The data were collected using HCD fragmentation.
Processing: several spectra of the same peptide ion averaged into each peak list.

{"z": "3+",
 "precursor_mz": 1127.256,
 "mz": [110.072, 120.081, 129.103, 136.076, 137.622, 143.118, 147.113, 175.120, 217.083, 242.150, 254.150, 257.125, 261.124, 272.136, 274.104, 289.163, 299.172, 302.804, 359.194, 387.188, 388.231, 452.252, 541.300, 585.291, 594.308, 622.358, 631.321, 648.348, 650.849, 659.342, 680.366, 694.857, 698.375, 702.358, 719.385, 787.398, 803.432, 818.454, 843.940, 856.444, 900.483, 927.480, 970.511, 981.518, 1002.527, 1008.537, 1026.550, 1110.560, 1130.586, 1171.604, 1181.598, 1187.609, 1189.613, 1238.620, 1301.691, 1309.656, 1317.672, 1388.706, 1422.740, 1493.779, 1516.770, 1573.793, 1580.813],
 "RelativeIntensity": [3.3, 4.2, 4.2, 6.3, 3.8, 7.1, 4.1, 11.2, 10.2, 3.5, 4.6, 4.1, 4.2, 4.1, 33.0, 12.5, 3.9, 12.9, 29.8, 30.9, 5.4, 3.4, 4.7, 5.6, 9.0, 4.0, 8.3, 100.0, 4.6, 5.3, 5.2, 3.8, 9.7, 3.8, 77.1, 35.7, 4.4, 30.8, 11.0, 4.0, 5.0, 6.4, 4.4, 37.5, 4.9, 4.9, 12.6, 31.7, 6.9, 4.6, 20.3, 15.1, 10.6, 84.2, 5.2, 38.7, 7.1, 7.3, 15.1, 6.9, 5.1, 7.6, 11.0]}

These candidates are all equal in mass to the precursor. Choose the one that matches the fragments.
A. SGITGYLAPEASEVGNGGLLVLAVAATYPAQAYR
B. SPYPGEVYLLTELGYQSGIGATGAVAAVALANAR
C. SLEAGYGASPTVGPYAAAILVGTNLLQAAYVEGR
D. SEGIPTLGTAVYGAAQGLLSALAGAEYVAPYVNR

Selected: D, SEGIPTLGTAVYGAAQGLLSALAGAEYVAPYVNR.

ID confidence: 0.99
Annotated peaks: y1 175.120; y2 289.163; y3 388.231; y5 648.348; y6 719.385; y7 818.454; y8 981.518; y9 1110.560; y10 1181.598; y11 1238.620; y12 1309.656; y13 1422.740; y14 1493.779; y15 1580.813; b2 217.083; b3 274.104; b4 387.188; b6 585.291; b7 698.375; b9 856.444; b10 927.480; b11 1026.550; b12 1189.613; b14 1317.672; b15 1388.706; b16 1516.770; b17 1573.793; y2-NH3 272.136; y5-NH3 631.321; y6-NH3 702.358; b7-H2O 680.366; b11-H2O 1008.537; b12-H2O 1171.604; a4 359.194; internal-LAG 242.150; internal-AQG 257.125; internal-PY 261.124; internal-QGL 299.172; internal-PTLGTA 541.300; Y immonium 136.076